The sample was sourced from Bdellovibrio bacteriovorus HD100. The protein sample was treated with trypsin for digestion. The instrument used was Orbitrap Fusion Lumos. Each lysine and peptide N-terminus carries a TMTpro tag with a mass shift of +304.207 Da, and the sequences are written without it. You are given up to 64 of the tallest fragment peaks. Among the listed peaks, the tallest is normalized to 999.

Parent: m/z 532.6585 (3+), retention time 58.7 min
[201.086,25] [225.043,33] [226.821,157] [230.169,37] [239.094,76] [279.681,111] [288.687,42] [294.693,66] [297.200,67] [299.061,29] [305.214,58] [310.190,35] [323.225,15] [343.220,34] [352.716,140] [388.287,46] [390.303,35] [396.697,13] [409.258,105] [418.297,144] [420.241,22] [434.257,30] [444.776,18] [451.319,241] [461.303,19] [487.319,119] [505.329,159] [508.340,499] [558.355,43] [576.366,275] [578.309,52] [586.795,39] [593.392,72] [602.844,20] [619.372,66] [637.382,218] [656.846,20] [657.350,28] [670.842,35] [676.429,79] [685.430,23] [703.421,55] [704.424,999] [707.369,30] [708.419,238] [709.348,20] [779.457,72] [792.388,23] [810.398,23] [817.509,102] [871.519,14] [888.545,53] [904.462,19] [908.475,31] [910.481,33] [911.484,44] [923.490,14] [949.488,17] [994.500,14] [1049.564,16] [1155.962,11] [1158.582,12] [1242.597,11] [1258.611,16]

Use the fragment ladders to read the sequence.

The 3+ precursor ion, m/z 532.6585, has neutral mass 1594.954 Da.

The y-ion series, read from the C-terminus, with a start of 19.018 (water plus a proton):
y1 451.319: +432.301 = K(+304.21)
y2 508.340: +57.021 = G
y3 637.382: +129.042 = E
y4 708.419: +71.037 = A
y5 779.457: +71.038 = A
End of the y ladder to MH+: 816.50 = an unresolved gap

The b ladder begins at 1.007 (a proton) and is read from the N-terminus:
b1 418.297: +417.290 = L/I with the terminal +304.21
b2 505.329: +87.032 = S
b3 576.366: +71.037 = A
b4 704.424: +128.058 = Q
b5 817.509: +113.085 = L/I
b6 888.545: +71.036 = A

The peptide ISAQLAAEGK is the match, with a theoretical mass of 1594.954 Da. These steps cannot tell L from I.

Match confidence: very strong
Annotated peaks: 451.319 -> y1, 508.340 -> y2, 637.382 -> y3, 708.419 -> y4, 779.457 -> y5, 418.297 -> b1, 505.329 -> b2, 576.366 -> b3, 704.424 -> b4, 817.509 -> b5, 888.545 -> b6, 619.372 -> y3-H2O, 310.190 -> y3-H2O++, 487.319 -> b2-H2O, 558.355 -> b3-H2O, 871.519 -> b6-NH3, 390.303 -> a1, 676.429 -> a4, 201.086 -> AE internal, 305.214 -> cleaved tag